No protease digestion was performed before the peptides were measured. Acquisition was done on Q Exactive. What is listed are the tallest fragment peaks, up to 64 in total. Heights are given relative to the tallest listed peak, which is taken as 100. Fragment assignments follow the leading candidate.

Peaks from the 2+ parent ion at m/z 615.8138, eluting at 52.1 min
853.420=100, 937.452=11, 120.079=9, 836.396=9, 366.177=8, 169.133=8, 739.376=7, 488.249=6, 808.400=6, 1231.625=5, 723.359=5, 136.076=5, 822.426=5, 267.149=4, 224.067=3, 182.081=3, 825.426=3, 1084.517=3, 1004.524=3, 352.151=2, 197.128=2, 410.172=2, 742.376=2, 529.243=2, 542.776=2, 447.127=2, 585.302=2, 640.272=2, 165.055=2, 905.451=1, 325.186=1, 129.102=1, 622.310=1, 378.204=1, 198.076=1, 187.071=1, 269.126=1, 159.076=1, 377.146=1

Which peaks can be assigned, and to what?
- y1, 182.081
- y3, 378.204
- b4, 488.249
- b5, 585.302
- b7, 739.376
- b8, 853.420
- b8-NH3, 836.396
- a8, 825.426
- int. PV-CO, 169.133
- int. PV, 197.128
- int. PGN, 269.126
- int. PVQ, 325.186
- int. PPGN, 366.177
- imm. Y, 136.076

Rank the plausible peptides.
#1 YPVQPPGNPVY (99%)

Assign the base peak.
m/z 853.420: b8, the first 8 residues (YPVQPPGN), charge 1+.

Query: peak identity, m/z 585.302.
The signal at m/z 585.302 corresponds to b5, namely the first 5 residues (YPVQP), charge 1+.

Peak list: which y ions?
y1 and y3.